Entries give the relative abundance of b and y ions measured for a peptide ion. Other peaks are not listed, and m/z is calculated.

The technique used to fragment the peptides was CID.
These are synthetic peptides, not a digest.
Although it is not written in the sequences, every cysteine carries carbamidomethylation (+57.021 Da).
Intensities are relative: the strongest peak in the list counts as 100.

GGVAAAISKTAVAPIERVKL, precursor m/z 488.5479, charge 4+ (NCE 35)
214.119 → 4 = b3
253.169 → 1 = y6^3
258.187 → 1 = y4^2
260.197 → 1 = y2
285.156 → 3 = b4
285.520 → 3 = y7^3
309.199 → 1 = y8^3
342.222 → 1 = y9^3
356.193 → 2 = b5
359.265 → 1 = y3
365.901 → 2 = y10^3
378.224 → 5 = b9^2
379.250 → 1 = y6^2
399.584 → 2 = y11^3
427.230 → 6 = b6
427.777 → 6 = y7^2
428.748 → 6 = b10^2
442.282 → 4 = y12^3
463.295 → 5 = y8^2
464.267 → 6 = b11^2
471.293 → 5 = y13^3
508.987 → 3 = y14^3
512.829 → 14 = y9^2
513.801 → 12 = b12^2
515.366 → 1 = y4
532.666 → 12 = y15^3
540.314 → 2 = b7
548.348 → 7 = y10^2
549.319 → 6 = b13^2
556.345 → 39 = y16^3
564.665 → 1 = b18^3
580.024 → 100 = y17^3
598.872 → 13 = y11^2
607.363 → 7 = b19^3
613.047 → 4 = y18^3
627.346 → 5 = b8
632.054 → 1 = y19^3
644.409 → 1 = y5
662.919 → 1 = y12^2
706.435 → 1 = y13^2
755.441 → 1 = b9
757.493 → 1 = y6
762.977 → 1 = y14^2
798.496 → 1 = y15^2
834.014 → 1 = y16^2
846.494 → 1 = b18^2
854.546 → 1 = y7
856.489 → 1 = b10
910.541 → 1 = b19^2
919.067 → 1 = y18^2
925.583 → 1 = y8
927.526 → 1 = b11
1026.594 → 1 = b12

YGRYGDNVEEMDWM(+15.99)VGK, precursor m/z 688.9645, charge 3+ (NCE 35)
204.134 → 9 = y2
221.092 → 2 = b2
299.143 → 2 = b5^2
303.203 → 14 = y3
377.193 → 4 = b3
413.678 → 5 = b7^2
441.696 → 16 = y7^2
450.238 → 25 = y4
463.212 → 31 = b8^2
506.217 → 11 = y8^2
527.733 → 63 = b9^2
540.257 → 20 = b4
570.739 → 20 = y9^2
592.254 → 61 = b10^2
597.278 → 19 = b5
620.273 → 18 = y10^2
636.317 → 47 = y5
657.775 → 100 = b11^2
677.294 → 62 = y11^2
712.305 → 14 = b6
715.288 → 40 = b12^2
734.808 → 10 = y12^2
751.344 → 62 = y6
763.319 → 16 = y13^2
808.328 → 36 = b13^2
826.348 → 27 = b7
882.385 → 92 = y7
922.901 → 28 = y15^2
925.416 → 38 = b8
931.380 → 77 = b15^2
951.411 → 16 = y16^2
959.890 → 33 = b16^2
1011.427 → 54 = y8
1054.459 → 14 = b9
1140.470 → 37 = y9
1183.501 → 10 = b10
1239.538 → 1 = y10
1314.542 → 2 = b11
1429.569 → 1 = b12

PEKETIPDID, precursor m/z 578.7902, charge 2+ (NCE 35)
227.103 → 4 = b2
247.129 → 10 = y2
355.198 → 5 = b3
362.156 → 1 = y3
398.216 → 1 = b7^2
455.729 → 29 = b8^2
459.209 → 100 = y4
484.240 → 5 = b4
512.271 → 50 = b9^2
530.264 → 1 = y9^2
572.293 → 6 = y5
585.288 → 1 = b5
673.340 → 1 = y6
698.372 → 90 = b6
795.425 → 5 = b7
802.383 → 2 = y7
910.452 → 15 = b8
930.478 → 6 = y8
1023.536 → 1 = b9
1059.520 → 1 = y9

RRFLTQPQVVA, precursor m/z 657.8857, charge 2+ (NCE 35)
189.123 → 1 = y2
313.210 → 4 = b2
401.738 → 6 = b6^2
416.250 → 1 = y4
460.278 → 2 = b3
513.303 → 12 = y5
514.293 → 67 = b8^2
563.828 → 86 = b9^2
573.362 → 5 = b4
579.835 → 6 = y10^2
613.362 → 100 = b10^2
641.362 → 12 = y6
674.410 → 1 = b5
742.409 → 1 = y7
802.468 → 13 = b6
855.493 → 1 = y8
1002.562 → 1 = y9
1027.580 → 3 = b8
1158.663 → 3 = y10

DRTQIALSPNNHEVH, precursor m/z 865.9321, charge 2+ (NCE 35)
255.145 → 2 = y2
272.135 → 1 = b2
373.183 → 1 = b3
384.188 → 2 = y3
443.243 → 1 = b8^2
467.212 → 1 = y8^2
491.769 → 1 = b9^2
501.242 → 2 = b4
521.247 → 2 = y4
523.754 → 1 = y9^2
548.791 → 1 = b10^2
559.273 → 1 = y10^2
605.812 → 1 = b11^2
614.326 → 7 = b5
635.290 → 1 = y5
674.342 → 7 = b12^2
685.363 → 7 = b6
730.368 → 11 = y13^2
738.863 → 46 = b13^2
749.333 → 1 = y6
788.397 → 100 = b14^2
798.447 → 27 = b7
808.419 → 40 = y14^2
846.385 → 17 = y7
885.479 → 20 = b8
933.417 → 15 = y8
982.532 → 1 = b9
1046.501 → 4 = y9
1096.575 → 4 = b10
1117.538 → 6 = y10
1210.617 → 8 = b11
1230.623 → 1 = y11
1347.676 → 5 = b12
1358.681 → 1 = y12
1459.729 → 2 = y13
1476.719 → 10 = b13
1575.787 → 8 = b14

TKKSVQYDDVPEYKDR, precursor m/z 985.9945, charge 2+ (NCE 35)
290.146 → 2 = y2
358.245 → 4 = b3
418.241 → 2 = y3
445.277 → 3 = b4
511.251 → 1 = y8^2
544.345 → 6 = b5
581.304 → 21 = y4
650.296 → 1 = y10^2
672.404 → 9 = b6
710.347 → 3 = y5
763.860 → 1 = y12^2
807.376 → 97 = y13^2
807.400 → 97 = y6
835.467 → 13 = b7
841.425 → 1 = b14^2
871.423 → 35 = y14^2
906.468 → 100 = y7
935.471 → 5 = y15^2
950.494 → 43 = b8